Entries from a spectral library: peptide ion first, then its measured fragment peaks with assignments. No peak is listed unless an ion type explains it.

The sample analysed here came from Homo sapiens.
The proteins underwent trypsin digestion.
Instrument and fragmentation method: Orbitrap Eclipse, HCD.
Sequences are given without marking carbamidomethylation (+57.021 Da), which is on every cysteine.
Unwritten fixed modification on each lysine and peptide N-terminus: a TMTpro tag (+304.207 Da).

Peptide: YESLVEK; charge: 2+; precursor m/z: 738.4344
201.12 ... 9.0 "SL internal"
305.21 ... 95.7 "intact tag"
451.32 ... 100.0 "y1"
468.28 ... 57.8 "b1"
562.35 ... 10.4 "y2-H2O"
569.33 ... 13.0 "a2"
580.36 ... 64.5 "y2"
597.32 ... 55.5 "b2"
656.36 ... 9.5 "a3"
666.34 ... 13.5 "b3-H2O"
679.43 ... 42.6 "y3"
684.35 ... 77.9 "b3"
769.44 ... 34.5 "a4"
779.43 ... 22.1 "b4-H2O"
792.52 ... 18.9 "y4"
797.44 ... 96.3 "b4"
879.55 ... 29.7 "y5"
896.50 ... 70.0 "b5"
997.55 ... 9.0 "a6"
1008.59 ... 26.6 "y6"
1025.55 ... 51.4 "b6"
Confidence: 0.99

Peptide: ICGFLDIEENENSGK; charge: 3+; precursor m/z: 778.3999
120.08 ... 19.1 "imm F"
201.12 ... 12.5 "LD-CO internal"
216.10 ... 2.6 "EN-CO internal"
226.08 ... 10.2 "EN-H2O internal"
229.12 ... 9.0 "LD internal"
231.10 ... 3.3 "EE-CO internal"
241.08 ... 4.7 "EE-H2O internal"
243.13 ... 4.5 "IE internal"
244.09 ... 8.3 "EN internal"
259.09 ... 5.5 "EE internal"
305.21 ... 17.9 "intact tag"
318.18 ... 2.9 "GFL internal"
358.16 ... 3.3 "DIE internal"
365.13 ... 3.9 "CGF internal"
376.18 ... 2.7 "FLD internal"
390.30 ... 10.7 "a1"
418.30 ... 35.4 "b1"
451.32 ... 29.2 "y1"
508.34 ... 37.2 "y2"
577.36 ... 4.0 "y3-H2O"
578.33 ... 15.3 "b2"
595.37 ... 29.6 "y3"
635.35 ... 41.3 "b3"
691.40 ... 3.0 "y4-H2O"
692.39 ... 8.7 "y4-NH3"
709.41 ... 22.3 "y4"
754.42 ... 13.6 "a4"
782.42 ... 56.0 "b4"
820.44 ... 2.5 "y5-H2O"
821.43 ... 3.4 "y5-NH3"
838.46 ... 7.0 "y5"
867.50 ... 3.5 "a5"
895.50 ... 18.9 "b5"
935.47 ... 2.9 "y6-NH3"
952.50 ... 5.5 "y6"
1010.53 ... 100.0 "b6"
1064.51 ... 4.3 "y7-NH3"
1081.54 ... 3.1 "y7"
1095.61 ... 2.9 "a7"
1123.61 ... 15.6 "b7"
1252.65 ... 10.7 "b8"
1381.69 ... 4.3 "b9"
Confidence: 0.99

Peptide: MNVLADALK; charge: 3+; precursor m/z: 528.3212
157.13 ... 3.7 "LA-CO internal"
159.08 ... 2.8 "AD-CO internal"
185.13 ... 3.4 "LA internal"
187.07 ... 4.3 "AD internal"
258.11 ... 2.5 "ADA internal"
282.71 ... 1.4 "y2 2+"
300.15 ... 7.4 "LAD internal"
305.21 ... 5.3 "intact tag"
408.26 ... 2.0 "a1"
436.25 ... 13.0 "b1"
451.32 ... 62.1 "y1"
522.30 ... 4.2 "a2"
550.30 ... 70.9 "b2"
564.40 ... 28.4 "y2"
621.37 ... 19.8 "a3"
635.44 ... 8.9 "y3"
649.37 ... 100.0 "b3"
734.45 ... 1.6 "a4"
750.47 ... 8.9 "y4"
762.45 ... 11.5 "b4"
821.50 ... 6.1 "y5"
833.49 ... 1.7 "b5"
948.51 ... 8.7 "b6"
1019.55 ... 2.5 "b7"
Confidence: 0.99

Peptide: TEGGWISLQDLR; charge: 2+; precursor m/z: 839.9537
158.09 ... 6.0 "y1-NH3"
159.09 ... 7.4 "imm W"
175.12 ... 32.5 "y1"
271.18 ... 7.1 "y2-NH3"
288.20 ... 100.0 "y2"
305.21 ... 29.7 "intact tag"
406.26 ... 8.1 "b1"
649.35 ... 11.5 "b4"
731.40 ... 5.6 "y6"
807.43 ... 6.9 "a5"
835.42 ... 15.8 "b5"
948.51 ... 12.2 "b6"
1144.60 ... 17.8 "y10"
1391.70 ... 8.0 "b10"
Confidence: 0.99

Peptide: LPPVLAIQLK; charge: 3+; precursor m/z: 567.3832
157.13 ... 7.8 "LA-CO internal"
185.13 ... 5.1 "LA internal"
197.13 ... 6.3 "PV internal"
226.16 ... 1.8 "y1 2+"
242.15 ... 7.2 "IQ internal"
294.18 ... 4.7 "PPV internal"
305.21 ... 10.6 "intact tag"
313.19 ... 1.7 "AIQ internal"
390.30 ... 10.1 "a1"
407.26 ... 9.2 "PPVL internal"
418.30 ... 97.4 "b1"
451.32 ... 73.6 "y1"
478.30 ... 11.2 "PPVLA internal"
515.35 ... 6.7 "b2"
564.40 ... 46.3 "y2"
674.45 ... 5.2 "y3-H2O"
675.44 ... 19.9 "y3-NH3"
683.48 ... 3.1 "a4"
692.46 ... 17.7 "y3"
711.47 ... 100.0 "b4"
805.55 ... 6.6 "y4"
824.56 ... 9.9 "b5"
876.58 ... 1.6 "y5"
895.59 ... 16.7 "b6"
Confidence: 0.99